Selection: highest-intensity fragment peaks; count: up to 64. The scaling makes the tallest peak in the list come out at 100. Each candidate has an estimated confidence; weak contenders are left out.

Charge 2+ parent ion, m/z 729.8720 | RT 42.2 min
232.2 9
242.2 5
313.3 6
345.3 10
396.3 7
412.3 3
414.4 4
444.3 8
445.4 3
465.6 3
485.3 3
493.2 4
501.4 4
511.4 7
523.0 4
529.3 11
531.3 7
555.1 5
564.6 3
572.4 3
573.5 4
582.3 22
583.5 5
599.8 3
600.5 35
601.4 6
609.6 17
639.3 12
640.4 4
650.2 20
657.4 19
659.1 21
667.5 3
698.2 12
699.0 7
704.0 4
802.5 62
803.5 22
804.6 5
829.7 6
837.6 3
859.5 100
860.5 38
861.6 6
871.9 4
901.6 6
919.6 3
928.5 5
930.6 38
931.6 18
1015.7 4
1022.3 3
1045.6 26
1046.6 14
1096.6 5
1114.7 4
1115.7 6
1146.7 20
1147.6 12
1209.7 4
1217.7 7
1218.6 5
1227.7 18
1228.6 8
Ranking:
* AAVATDAGPC(pam)SVIGR	favoured, 75%
Peaks accounted for: 232.2 = y2; 242.2 = b3; 313.3 = b4; 345.3 = y3; 396.3 = b5-H2O; 414.4 = b5; 444.3 = y4; 501.4 = a6; 511.4 = b6-H2O; 529.3 = b6; 531.3 = y5; 582.3 = b7-H2O; 583.5 = b7-H2O isotope; 600.5 = b7 or y12-H2O²⁺; 609.6 = y12²⁺; 639.3 = b8-H2O; 640.4 = b8-H2O isotope; 657.4 = b8; 659.1 = y13²⁺; 802.5 = y7; 803.5 = y7 isotope; 859.5 = y8; 860.5 = y8 isotope; 928.5 = b10; 930.6 = y9; 931.6 = y9 isotope; 1045.6 = y10; 1046.6 = y10 isotope; 1096.6 = b12-H2O; 1114.7 = b12; 1146.7 = y11; 1147.6 = y11 isotope; 1209.7 = b13-H2O; 1217.7 = y12; 1218.6 = y12 isotope; 1227.7 = b13; 1228.6 = b13 isotope

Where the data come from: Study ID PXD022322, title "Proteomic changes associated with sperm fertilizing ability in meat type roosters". Sampled organism(s): Gallus gallus. Conditions of this sample: material: spermatozoa. Proteins were subjected to digestion with trypsin. Acquired on LTQ Orbitrap Velos. Expect fragment mass errors of up to 0.5 m/z.